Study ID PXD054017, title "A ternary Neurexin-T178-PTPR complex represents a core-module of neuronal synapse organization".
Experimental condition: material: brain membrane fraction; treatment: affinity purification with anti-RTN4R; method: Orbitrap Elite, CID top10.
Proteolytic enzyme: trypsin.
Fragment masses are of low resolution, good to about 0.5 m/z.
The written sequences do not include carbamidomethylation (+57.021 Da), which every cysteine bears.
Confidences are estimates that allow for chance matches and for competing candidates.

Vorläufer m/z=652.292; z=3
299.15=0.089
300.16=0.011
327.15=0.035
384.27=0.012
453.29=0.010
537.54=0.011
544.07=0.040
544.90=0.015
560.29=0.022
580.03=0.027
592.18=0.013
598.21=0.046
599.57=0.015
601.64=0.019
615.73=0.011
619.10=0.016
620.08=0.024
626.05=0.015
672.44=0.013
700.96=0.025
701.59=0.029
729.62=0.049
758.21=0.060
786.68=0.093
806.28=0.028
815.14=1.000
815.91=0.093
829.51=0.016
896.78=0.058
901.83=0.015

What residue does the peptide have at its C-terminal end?
R (arginine).

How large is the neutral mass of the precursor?
The calculation (m/z − 1.00728) × 3 returns 1953.854 Da.

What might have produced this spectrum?
YYGGGGGGGAAGGGSPGDKAEGR (confident, 99%)

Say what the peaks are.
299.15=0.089 a2
300.16=0.011 ?
327.15=0.035 b2
384.27=0.012 ?
453.29=0.010 ?
537.54=0.011 ?
544.07=0.040 ?
544.90=0.015 ?
560.29=0.022 y5
580.03=0.027 y13(2+)
592.18=0.013 ?
598.21=0.046 y22(3+)
599.57=0.015 ?
601.64=0.019 ?
615.73=0.011 ?
619.10=0.016 ?
620.08=0.024 ?
626.05=0.015 ?
672.44=0.013 ?
700.96=0.025 y17(2+)
701.59=0.029 ?
729.62=0.049 y18(2+)
758.21=0.060 y19(2+)
786.68=0.093 y20(2+)
806.28=0.028 ?
815.14=1.000 y21(2+)
815.91=0.093 ?
829.51=0.016 ?
896.78=0.058 y22(2+)
901.83=0.015 ?

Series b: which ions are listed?
b2.

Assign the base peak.
m/z 815.14 corresponds to y21(2+), i.e. the last 21 residues (GGGGGGGAAGGGSPGDKAEGR), charge 2+.